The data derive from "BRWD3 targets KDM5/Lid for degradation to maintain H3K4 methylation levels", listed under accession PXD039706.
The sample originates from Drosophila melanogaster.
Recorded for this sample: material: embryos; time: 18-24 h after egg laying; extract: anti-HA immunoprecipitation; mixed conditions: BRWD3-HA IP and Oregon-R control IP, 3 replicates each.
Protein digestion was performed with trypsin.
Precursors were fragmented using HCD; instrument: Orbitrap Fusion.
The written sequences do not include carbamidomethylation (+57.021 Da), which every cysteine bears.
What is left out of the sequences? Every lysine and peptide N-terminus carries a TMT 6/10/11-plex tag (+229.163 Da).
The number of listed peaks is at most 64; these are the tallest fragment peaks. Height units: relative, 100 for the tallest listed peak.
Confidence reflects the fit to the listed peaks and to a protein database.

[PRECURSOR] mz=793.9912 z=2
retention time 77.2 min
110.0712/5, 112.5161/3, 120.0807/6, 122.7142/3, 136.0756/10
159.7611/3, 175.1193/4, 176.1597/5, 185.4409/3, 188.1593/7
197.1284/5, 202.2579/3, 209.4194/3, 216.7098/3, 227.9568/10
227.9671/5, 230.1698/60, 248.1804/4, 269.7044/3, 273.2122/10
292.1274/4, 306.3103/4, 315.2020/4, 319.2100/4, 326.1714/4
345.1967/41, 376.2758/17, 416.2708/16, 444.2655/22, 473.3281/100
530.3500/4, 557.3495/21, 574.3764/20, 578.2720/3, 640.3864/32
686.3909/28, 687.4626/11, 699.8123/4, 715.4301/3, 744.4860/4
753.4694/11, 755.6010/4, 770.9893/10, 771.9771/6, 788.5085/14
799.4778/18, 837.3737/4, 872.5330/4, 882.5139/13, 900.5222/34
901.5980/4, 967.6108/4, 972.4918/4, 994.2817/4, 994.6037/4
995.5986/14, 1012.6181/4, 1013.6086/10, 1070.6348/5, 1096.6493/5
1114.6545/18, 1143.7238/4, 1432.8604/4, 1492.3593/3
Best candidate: DVLT[+27.9949]ITLTPK (high, 90%)
Modified residues: formylation on T4; Formula: C67[13C]8H129N13[15N]2O21; Error: -1.1 ppm; Matched intensity: 67%; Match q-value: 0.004; Precursor neutral mass: 1585.968 Da; Residues the ladder does not order: none
Ion assignments: 230.1698 is tag ion | 345.1967 is b1 | 376.2758 is y1 | 416.2708 is a2 | 444.2655 is b2 | 473.3281 is y2 | 557.3495 is b3 | 574.3764 is y3 | 686.3909 is b4 | 687.4626 is y4 | 788.5085 is y5 | 799.4778 is b5 | 872.5330 is a6 | 882.5139 is b6-H2O | 900.5222 is b6 | 901.5980 is y6 | 995.5986 is b7-H2O | 1012.6181 is y7-H2O | 1013.6086 is b7 | 1096.6493 is b8-H2O | 1114.6545 is b8 | 1143.7238 is y8